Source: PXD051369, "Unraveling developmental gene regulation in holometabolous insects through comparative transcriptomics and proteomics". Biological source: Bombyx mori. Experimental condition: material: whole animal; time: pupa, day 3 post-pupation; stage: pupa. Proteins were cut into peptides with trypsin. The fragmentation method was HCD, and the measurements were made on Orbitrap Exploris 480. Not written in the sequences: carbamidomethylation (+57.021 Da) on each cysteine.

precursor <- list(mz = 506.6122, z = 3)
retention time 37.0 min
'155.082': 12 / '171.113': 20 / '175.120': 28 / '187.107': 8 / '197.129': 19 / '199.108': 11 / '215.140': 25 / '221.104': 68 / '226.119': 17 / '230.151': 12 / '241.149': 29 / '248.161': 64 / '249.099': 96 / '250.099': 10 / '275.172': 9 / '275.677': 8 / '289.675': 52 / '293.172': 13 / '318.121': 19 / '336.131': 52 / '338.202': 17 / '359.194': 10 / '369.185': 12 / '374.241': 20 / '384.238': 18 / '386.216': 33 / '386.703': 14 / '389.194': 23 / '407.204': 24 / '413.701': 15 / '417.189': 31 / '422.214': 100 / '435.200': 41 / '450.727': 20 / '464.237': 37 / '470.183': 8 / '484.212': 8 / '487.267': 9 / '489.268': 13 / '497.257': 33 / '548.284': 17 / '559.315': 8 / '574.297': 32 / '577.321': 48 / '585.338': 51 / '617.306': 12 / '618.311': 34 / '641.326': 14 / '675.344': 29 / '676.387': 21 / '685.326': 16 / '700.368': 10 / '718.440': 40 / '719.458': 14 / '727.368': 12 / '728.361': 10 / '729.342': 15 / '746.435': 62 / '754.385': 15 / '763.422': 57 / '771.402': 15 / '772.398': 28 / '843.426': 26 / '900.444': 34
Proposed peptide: GVARPPPAPTSTPGGR
Estimated confidence: secure
PTMs: none | Theoretical neutral mass: 1516.8110 Da | Share of listed intensity explained: 25% | Backbone bonds with an ion: 10 of 15 | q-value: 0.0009
Identified fragments:
746.435 → b8
289.675 → b6++
718.440 → a8
386.216 → y4
574.297 → y6
675.344 → y7
241.149 → b5++
772.398 → y8
175.120 → y1
384.238 → b4
338.202 → b7++
754.385 → y8-H2O
386.703 → y8++
369.185 → y4-NH3
487.267 → y5